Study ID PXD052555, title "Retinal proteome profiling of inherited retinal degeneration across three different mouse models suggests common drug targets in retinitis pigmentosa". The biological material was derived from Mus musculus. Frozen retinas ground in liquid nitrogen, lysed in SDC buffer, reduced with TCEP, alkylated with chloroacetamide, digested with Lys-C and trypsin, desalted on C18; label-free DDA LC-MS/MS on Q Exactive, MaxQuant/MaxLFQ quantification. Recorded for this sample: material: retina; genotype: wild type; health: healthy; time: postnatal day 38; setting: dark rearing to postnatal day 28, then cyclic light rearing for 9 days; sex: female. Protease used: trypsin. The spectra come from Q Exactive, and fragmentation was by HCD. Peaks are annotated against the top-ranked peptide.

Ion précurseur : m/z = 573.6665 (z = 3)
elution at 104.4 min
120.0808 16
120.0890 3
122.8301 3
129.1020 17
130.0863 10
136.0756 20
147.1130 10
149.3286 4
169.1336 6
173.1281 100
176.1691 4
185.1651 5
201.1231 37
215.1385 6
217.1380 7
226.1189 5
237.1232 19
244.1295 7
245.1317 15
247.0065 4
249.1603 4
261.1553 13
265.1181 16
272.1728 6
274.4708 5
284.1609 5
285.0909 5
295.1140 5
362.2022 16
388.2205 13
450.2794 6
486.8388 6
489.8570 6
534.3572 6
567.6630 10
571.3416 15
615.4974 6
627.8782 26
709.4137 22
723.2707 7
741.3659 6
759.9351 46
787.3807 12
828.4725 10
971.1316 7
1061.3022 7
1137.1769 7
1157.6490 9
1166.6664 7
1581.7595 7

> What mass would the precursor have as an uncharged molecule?
Evaluating 3 × (m/z − 1.00728) gives 1717.978 Da.

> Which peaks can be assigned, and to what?
  129.1020 y(1)-H2O
  130.0863 y(1)-NH3
  136.0756 imm(Y)
  147.1130 y(1)
  173.1281 a(2)
  201.1231 b(2)
  215.1385 internal-LT
  237.1232 internal-TY-CO
  244.1295 y(2)-NH3
  261.1553 y(2)
  265.1181 internal-TY
  284.1609 b(3)-H2O
  362.2022 y(3)
  567.6630 prec-H2O+++
  571.3416 y(10)++
  627.8782 y(11)++
  709.4137 y(12)++
  759.9351 y(13)++
  828.4725 y(7)

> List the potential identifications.
SLTYLSILRNPVTNK
Assignment confidence: confident

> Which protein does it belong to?
U2 small nuclear ribonucleoprotein A' (Snrpa1, P57784), residues 114 to 128 (other genes whose proteins hold it: 1).

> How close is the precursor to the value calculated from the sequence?
The calculated m/z is 573.6648, so the error is +2.9 ppm.